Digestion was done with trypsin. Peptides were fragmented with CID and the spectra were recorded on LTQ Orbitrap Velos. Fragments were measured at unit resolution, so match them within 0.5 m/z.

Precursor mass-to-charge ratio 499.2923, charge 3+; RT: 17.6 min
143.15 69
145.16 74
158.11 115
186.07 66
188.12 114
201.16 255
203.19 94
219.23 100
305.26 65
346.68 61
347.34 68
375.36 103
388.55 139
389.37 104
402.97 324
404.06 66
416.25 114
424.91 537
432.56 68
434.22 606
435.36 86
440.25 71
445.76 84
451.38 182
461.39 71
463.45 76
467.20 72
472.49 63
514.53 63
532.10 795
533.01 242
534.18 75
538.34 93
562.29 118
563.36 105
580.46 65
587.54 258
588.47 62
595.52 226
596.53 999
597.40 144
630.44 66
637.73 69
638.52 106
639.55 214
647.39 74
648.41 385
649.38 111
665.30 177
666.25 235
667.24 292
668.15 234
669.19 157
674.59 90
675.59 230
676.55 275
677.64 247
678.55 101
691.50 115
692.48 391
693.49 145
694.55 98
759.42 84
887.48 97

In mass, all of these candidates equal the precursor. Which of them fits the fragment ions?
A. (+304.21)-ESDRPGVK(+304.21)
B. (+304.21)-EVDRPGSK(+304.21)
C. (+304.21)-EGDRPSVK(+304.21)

Pick B, (+304.21)-EVDRPGSK(+304.21).

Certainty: 99%
Identified fragments: 346.68 = y4^2, 402.97 = b4^2, 424.91 = y5^2, 434.22 = b1, 435.36 = b1+i, 451.38 = y1, 514.53 = b7-H2O^2, 532.10 = y7^2, 538.34 = y2, 595.52 = y3, 630.44 = b3-H2O, 648.41 = b3, 649.38 = b3+i, 692.48 = y4, 693.49 = y4+i